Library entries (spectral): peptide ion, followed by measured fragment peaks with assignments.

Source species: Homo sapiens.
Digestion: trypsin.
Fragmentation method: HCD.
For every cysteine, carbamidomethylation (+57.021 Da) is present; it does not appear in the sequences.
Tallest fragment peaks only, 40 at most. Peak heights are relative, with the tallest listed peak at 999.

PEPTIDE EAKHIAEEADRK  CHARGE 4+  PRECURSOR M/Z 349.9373
618.324(220) [y5]
600.312(96) [y5-H2O]
561.314(123) [b5-H2O]
490.226(102)
489.280(245) [y4]
448.233(245) [b4-H2O]
430.222(645)
418.244(165) [y3]
409.707(171) [y7++]
369.927(116)
365.180(193) [y6-H2O++]
322.917(999)
303.216(167) [y2]
290.118(120)
281.914(169)
245.143(120) [y4++]
234.055(335)
231.125(387)
228.082(132)
224.619(126) [b4-H2O++]
210.623(239)
208.040(132)
206.978(129)
205.988(115)
201.088(189) [b2]
191.972(168)
175.120(163)
173.093(240) [a2]
155.083(166)
152.111(480) [y2++]
150.970(151)
149.962(153)
147.113(133) [y1]
136.076(117)
132.959(183)
130.087(152) [y1-NH3]
129.103(364) [y1-H2O]
120.081(111)
110.072(283) [imm H]
102.056(323) [a1]
How sure: firm, 99%

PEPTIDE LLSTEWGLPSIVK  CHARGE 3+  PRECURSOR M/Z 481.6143
899.538(38) [y8]
788.413(43)
787.400(111) [b7]
769.388(71) [b7-H2O]
759.405(27) [a7]
751.383(68)
713.460(205) [y7]
674.312(27)
656.437(65) [y6]
656.306(40)
543.352(999) [y5]
525.340(47) [y5-H2O]
468.226(25)
463.809(240)
446.298(64) [y4]
445.797(60)
413.204(26)
407.818(33)
397.246(105) [b4-H2O]
369.251(82)
359.267(31) [y3]
318.130(31) [int(STE)]
311.233(35)
300.120(55) [int(STE-H2O)]
298.177(132) [int(LPS)]
280.166(78) [int(LPS-H2O)]
272.179(27) [y5++]
246.182(68) [y2]
227.177(63) [b2]
199.181(170) [a2]
187.087(45)
185.093(41) [int(PS)]
171.078(42)
167.082(26) [int(PS-H2O)]
159.092(205) [imm W]
147.113(61) [y1]
143.119(60)
130.086(32) [y1-NH3]
130.066(117)
129.103(46) [y1-H2O]
How sure: firm, 99%